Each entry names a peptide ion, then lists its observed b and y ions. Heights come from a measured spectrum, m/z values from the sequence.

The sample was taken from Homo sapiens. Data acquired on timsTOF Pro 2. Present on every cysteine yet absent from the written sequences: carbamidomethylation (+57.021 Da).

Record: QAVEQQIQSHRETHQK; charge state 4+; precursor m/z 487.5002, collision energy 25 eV
275.171 39 y2
299.171 66 b3
412.230 59 y3
428.214 53 b4
511.760 92 y8²⁺
575.789 75 y9²⁺
632.331 67 y10²⁺
642.321 38 y5
696.361 100 y11²⁺
824.911 58 y13²⁺
1022.513 46 y8

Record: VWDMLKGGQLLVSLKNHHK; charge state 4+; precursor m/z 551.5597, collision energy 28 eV
286.155 58 b2
401.182 100 b3
658.893 49 y11²⁺
902.025 59 y16²⁺
959.538 32 y17²⁺
960.530 65 b17²⁺

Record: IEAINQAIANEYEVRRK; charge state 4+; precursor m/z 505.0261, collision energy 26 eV
314.171 54 b3
427.255 23 b4
490.270 55 y7²⁺
541.298 17 b5
547.291 42 y8²⁺
582.810 78 y9²⁺
639.352 100 y10²⁺
669.357 35 b6
674.870 58 y11²⁺
740.394 15 b7

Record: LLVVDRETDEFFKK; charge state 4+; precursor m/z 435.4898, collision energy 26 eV
422.276 83 y3
569.345 45 y4
600.306 100 y9²⁺
657.820 88 y10²⁺
698.387 54 y5
707.354 93 y11²⁺
756.888 55 y12²⁺

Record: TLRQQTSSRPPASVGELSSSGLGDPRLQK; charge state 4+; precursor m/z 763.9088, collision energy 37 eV
321.208 49 y5²⁺
407.233 14 y7²⁺
463.775 25 y8²⁺
529.789 27 b9²⁺
535.801 20 y10²⁺
579.317 23 y11²⁺
622.833 49 y12²⁺
641.409 100 y5
662.360 17 b12²⁺
679.375 19 y13²⁺
705.876 40 b13²⁺
743.897 22 y14²⁺
755.410 25 b14²⁺
756.436 28 y6
783.921 20 b15²⁺
813.458 20 y7
848.442 18 b16²⁺
904.984 32 b17²⁺
926.542 11 y8
948.500 19 b18²⁺
949.503 33 y19²⁺
983.563 32 y9
992.016 8 b19²⁺
998.029 33 y20²⁺
1064.043 35 b21²⁺
1070.595 21 y10
1157.627 10 y11
1206.609 34 b24²⁺
1244.659 24 y12

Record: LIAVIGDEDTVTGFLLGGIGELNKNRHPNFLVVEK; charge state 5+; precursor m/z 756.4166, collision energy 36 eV
276.155 91 y2
298.213 69 b3
397.281 52 b4
510.365 73 b5
567.386 99 b6
587.376 67 y5
811.456 52 b8
926.483 50 b9
945.540 30 y8
947.518 100 y16²⁺
1004.060 61 y17²⁺
1027.531 32 b10
1032.571 66 y18²⁺
1061.082 76 y19²⁺
1117.624 63 y20²⁺
1126.599 72 b11
1174.166 79 y21²⁺
1284.668 46 b13
1326.735 61 y24²⁺
1431.737 35 b14

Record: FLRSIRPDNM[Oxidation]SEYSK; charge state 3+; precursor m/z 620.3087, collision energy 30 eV
234.145 65 y2
397.208 44 y3
493.283 63 b8²⁺
550.304 75 b9²⁺
613.283 55 y5
617.377 37 b5
623.822 13 b10²⁺
731.859 100 b12²⁺
799.883 53 y13²⁺
813.391 62 b13²⁺
856.907 39 b14²⁺
874.361 33 y7
989.388 39 y8
1086.441 6 y9

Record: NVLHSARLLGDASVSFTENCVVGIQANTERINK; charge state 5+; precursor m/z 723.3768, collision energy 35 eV
214.119 41 b2
464.262 42 b4
473.259 57 y8²⁺
530.341 53 y4
531.314 42 b10²⁺
537.289 44 y9²⁺
551.294 25 b5
588.828 24 b11²⁺
593.831 38 y10²⁺
622.331 9 b6
622.341 36 y11²⁺
624.346 60 b12²⁺
659.383 27 y5
667.862 100 b13²⁺
671.875 65 y12²⁺
717.397 57 b14²⁺
721.410 27 y13²⁺
760.431 35 y6
760.913 28 b15²⁺
778.432 18 b7
801.425 43 y14²⁺
858.447 38 y15²⁺
874.474 29 y7
884.971 51 b17²⁺
922.968 66 y16²⁺
945.511 41 y8
949.492 38 b18²⁺
973.492 33 y17²⁺
1004.600 27 b9
1006.513 68 b19²⁺
1073.570 25 y9
1086.529 11 b20²⁺
1176.648 34 b11
1185.597 31 b22²⁺
1186.654 34 y10
1243.675 21 y11
1342.744 3 y12
1520.818 25 b15

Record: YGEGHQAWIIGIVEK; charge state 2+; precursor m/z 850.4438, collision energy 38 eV
276.155 100 y2
544.215 64 b5
545.329 94 y5
658.413 68 y6
672.274 57 b6
743.311 66 b7
929.390 100 b8
957.577 53 y8
1028.614 52 y9
1042.474 19 b9
1155.558 71 b10
1156.672 87 y10
1212.580 16 b11
1325.664 36 b12
1350.753 66 y12
1424.732 72 b13

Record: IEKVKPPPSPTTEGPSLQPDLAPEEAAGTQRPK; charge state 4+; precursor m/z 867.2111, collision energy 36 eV
243.134 79 b2
396.753 80 b7²⁺
470.297 58 b4
528.325 21 y4
537.321 73 b10²⁺
592.307 97 y11²⁺
598.392 30 b5
638.369 59 b12²⁺
686.394 27 y6
702.890 54 b13²⁺
731.401 89 b14²⁺
757.432 18 y7
790.407 10 y15²⁺
854.437 100 y16²⁺
879.985 47 b17²⁺
910.979 14 y17²⁺
944.015 68 b18²⁺
957.511 25 y9
976.583 45 b9
1003.021 35 y19²⁺
1031.532 97 y20²⁺
1142.115 49 b22²⁺
1146.577 51 y22²⁺
1174.683 41 b11
1183.607 16 y11
1197.101 32 y23²⁺
1245.627 36 y24²⁺
1289.143 25 y25²⁺
1319.684 51 b25²⁺
1579.807 35 y15

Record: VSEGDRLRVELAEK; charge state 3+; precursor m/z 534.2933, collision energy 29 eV
457.246 30 b8²⁺
460.277 26 y4
479.290 38 y8²⁺
557.341 38 y9²⁺
571.302 51 b10²⁺
589.319 14 y5
614.854 32 y10²⁺
627.844 38 b11²⁺
643.365 17 y11²⁺
644.300 19 b6
663.362 71 b12²⁺
707.886 43 y12²⁺
727.884 100 b13²⁺
751.402 53 y13²⁺
757.384 13 b7

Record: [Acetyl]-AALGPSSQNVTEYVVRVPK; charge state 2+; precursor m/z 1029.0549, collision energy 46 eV
298.176 57 b3
343.234 7 y3
355.198 69 b4
499.335 57 y4
539.282 72 b6
697.472 49 y6
754.373 66 b8
860.535 50 y7
967.484 100 b10
989.578 52 y8
1090.625 59 y9
1303.737 50 y11
1431.795 40 y12

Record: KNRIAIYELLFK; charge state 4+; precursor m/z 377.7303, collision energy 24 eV
294.181 88 y2
399.246 68 b3
430.261 7 b7²⁺
494.782 83 b8²⁺
512.330 100 b4
520.349 86 y4
583.367 35 b5
649.392 97 y5
696.452 55 b6
859.515 53 b7
988.557 47 b8

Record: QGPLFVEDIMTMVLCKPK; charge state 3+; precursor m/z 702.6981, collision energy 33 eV
244.166 49 y2
488.770 100 y8²⁺
532.291 23 y4
642.361 48 b6
645.375 59 y5
732.867 59 y12²⁺
744.444 46 y6
771.404 53 b7
782.401 63 y13²⁺
855.935 44 y14²⁺
875.484 22 y7
886.430 38 b8
961.003 53 y16²⁺
976.532 38 y8
989.514 61 y17²⁺
1107.572 50 y9
1464.726 46 y12